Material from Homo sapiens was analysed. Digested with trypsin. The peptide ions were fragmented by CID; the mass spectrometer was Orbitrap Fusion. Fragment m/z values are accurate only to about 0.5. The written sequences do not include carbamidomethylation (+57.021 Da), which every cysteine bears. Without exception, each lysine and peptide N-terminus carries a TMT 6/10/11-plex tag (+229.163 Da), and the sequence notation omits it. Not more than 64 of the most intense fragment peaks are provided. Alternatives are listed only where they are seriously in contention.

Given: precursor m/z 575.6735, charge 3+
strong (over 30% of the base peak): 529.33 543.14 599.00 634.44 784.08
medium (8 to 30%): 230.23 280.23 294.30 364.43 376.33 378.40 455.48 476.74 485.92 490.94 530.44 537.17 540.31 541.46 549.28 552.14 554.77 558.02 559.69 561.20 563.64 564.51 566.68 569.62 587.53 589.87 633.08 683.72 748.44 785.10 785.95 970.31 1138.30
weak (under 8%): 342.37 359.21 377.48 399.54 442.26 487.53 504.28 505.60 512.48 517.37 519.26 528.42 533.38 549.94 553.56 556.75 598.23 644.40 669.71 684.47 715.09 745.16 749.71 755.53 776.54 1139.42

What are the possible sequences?
KPAPGATDAVPSR, very strong, 99%

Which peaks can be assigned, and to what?
m/z 359.21: y3
m/z 529.33: y5
m/z 644.40: y6
m/z 745.16: y7
m/z 970.31: y10
m/z 485.92: y10++
m/z 587.53: b1
m/z 294.30: b1++
m/z 755.53: b3
m/z 378.40: b3++
m/z 455.48: b5++
m/z 490.94: b6++
m/z 599.00: b8++
m/z 634.44: b9++
m/z 683.72: b10++
m/z 476.74: y10-H2O++
m/z 589.87: b8-H2O++
m/z 530.44: y5 iso1

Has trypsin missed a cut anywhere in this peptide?
The peptide contains none.

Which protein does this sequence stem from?
RNA polymerase II elongation factor ELL (ELL, P55199), residues 164 to 176.